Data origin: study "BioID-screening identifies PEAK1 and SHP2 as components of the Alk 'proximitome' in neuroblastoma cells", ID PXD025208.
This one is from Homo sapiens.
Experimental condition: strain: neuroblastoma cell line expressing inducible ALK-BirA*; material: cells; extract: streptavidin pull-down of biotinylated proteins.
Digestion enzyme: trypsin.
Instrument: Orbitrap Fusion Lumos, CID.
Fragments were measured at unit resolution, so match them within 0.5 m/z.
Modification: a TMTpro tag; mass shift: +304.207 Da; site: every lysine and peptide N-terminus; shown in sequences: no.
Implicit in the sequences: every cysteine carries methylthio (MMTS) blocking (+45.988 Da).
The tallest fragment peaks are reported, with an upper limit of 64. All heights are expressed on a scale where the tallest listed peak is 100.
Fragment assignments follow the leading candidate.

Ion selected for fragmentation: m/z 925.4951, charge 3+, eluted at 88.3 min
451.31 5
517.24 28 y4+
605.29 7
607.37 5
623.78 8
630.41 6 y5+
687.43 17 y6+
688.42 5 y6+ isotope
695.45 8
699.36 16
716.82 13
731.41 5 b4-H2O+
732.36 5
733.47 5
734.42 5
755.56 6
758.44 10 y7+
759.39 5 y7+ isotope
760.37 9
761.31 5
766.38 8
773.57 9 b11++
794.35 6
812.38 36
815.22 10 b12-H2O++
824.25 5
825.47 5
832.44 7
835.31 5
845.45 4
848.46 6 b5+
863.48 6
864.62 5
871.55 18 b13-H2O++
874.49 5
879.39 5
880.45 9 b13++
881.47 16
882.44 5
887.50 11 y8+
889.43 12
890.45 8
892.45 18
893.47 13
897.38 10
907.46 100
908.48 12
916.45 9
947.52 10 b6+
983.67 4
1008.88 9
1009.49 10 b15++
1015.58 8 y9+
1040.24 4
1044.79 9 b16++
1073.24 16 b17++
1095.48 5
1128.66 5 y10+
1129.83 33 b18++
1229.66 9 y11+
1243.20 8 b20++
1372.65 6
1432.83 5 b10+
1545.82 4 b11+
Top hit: VEESVVNQGWITLQEAGINLDR
Certainty: 0.99
Other candidates: nothing close
Formula: C115[13C]7H197N31[15N]2O40
Error: +2.3 ppm
Share of listed intensity explained: 38%
Bond coverage: 12 of 21
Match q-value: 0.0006
Neutral mass: 2773.463 Da
Residues whose order the peaks leave open: V1-V5, N7-W10, N19-L20, D21-R22